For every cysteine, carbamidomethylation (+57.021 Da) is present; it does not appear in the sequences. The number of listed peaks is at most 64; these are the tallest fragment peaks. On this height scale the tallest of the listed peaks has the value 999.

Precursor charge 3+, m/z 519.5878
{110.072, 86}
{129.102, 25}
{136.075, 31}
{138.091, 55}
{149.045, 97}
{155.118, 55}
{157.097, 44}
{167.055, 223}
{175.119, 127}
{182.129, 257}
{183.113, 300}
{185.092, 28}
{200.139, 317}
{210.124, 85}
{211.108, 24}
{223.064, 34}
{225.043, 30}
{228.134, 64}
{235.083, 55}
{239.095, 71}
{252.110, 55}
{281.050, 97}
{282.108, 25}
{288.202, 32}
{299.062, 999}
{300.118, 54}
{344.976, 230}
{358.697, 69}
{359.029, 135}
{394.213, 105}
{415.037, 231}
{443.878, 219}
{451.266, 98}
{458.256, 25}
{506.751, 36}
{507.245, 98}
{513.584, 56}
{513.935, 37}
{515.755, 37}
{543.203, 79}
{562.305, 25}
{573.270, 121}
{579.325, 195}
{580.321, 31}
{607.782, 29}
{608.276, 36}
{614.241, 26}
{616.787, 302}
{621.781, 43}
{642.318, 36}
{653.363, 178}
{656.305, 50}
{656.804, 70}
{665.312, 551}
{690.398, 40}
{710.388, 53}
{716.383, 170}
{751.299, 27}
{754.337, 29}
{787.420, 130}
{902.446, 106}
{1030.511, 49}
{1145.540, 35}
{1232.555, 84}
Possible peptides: {"QVPSDQDAHQYLR": "99%"}
Molecular formula: C66H101N21O23 | Explained intensity: 51% | Protein: Testis-specific Y-encoded-like protein 1 (TSPYL1, Q9H0U9) | Location: 23-35 | Organism: Homo sapiens | Residues the ladder does not order: Q1-V2
Marked peaks: 665.312 = y11^2, 200.139 = a2, 616.787 = y10^2, 443.878 = y11^3, 579.325 = y4, 716.383 = y5, 787.420 = y6, 175.119 = y1, 573.270 = y9^2, 902.446 = y7, 394.213 = y6^2, 507.245 = y8-NH3^2, 451.266 = y3, 110.072 = imm H, 210.124 = b2-H2O, 1232.555 = y10, 543.203 = internal PSDQD, 656.804 = y11-NH3^2, 358.697 = y5^2, 228.134 = b2, 513.584 = precursor-H2O^3, 300.118 = internal PSD, 656.305 = y11-H2O^2, 1030.511 = y8, 157.097 = internal PS-CO, 515.755 = y8^2, 608.276 = y10-NH3^2, 506.751 = y8-H2O^2, 1145.540 = y9, 288.202 = y2, 136.075 = imm Y, 607.782 = y10-H2O^2, 185.092 = internal PS, 614.241 = internal PSDQDA, 282.108 = internal PSD-H2O, 211.108 = b2-NH3

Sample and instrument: Source species: Homo sapiens. Fragmentation was carried out by HCD.